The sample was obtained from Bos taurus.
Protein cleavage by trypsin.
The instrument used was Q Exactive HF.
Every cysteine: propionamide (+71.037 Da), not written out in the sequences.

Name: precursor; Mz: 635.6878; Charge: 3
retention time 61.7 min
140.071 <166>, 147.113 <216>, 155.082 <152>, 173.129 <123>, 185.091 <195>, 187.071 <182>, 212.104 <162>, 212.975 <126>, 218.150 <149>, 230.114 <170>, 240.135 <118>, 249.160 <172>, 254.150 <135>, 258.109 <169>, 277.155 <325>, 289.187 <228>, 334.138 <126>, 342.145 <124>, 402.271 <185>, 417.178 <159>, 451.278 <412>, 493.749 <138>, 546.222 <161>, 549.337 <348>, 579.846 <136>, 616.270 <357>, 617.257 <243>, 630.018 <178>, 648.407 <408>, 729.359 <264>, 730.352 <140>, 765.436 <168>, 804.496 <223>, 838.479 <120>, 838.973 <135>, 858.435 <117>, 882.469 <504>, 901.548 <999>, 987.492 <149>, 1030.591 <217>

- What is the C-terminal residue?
  Lysine (K)

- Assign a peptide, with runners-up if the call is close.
  1) QTFGEAIKQ[Deamidated]PGVVFIAAK (98%)

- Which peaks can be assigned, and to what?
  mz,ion
901.55,y9
451.28,y9²⁺
648.41,y6
616.27,b6-H2O
549.34,y5
729.36,b7-H2O
617.26,b6-NH3
289.19,y3
804.50,y8
1030.59,y10
147.11,y1
402.27,y4
187.07,int(GE)
230.11,b2
258.11,int(GEA)
212.10,b2-H2O
546.22,b5-NH3
417.18,b4-NH3
155.08,int(PG)
218.15,y2
493.75,b9-H2O²⁺
579.85,y11²⁺
254.15,int(PGV)
838.97,y16²⁺ 13C
334.14,int(FGE)
838.48,y16²⁺
858.44,b8-NH3

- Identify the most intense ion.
  mz=901.548; ion=y9; description=the last 9 residues (PGVVFIAAK), charge 1+

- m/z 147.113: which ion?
  Ion: y1. m/z: 147.113. Corresponds to the last residue (K), charge 1+.

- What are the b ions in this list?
  b2.

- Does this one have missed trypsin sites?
  The peptide has 1, after K8.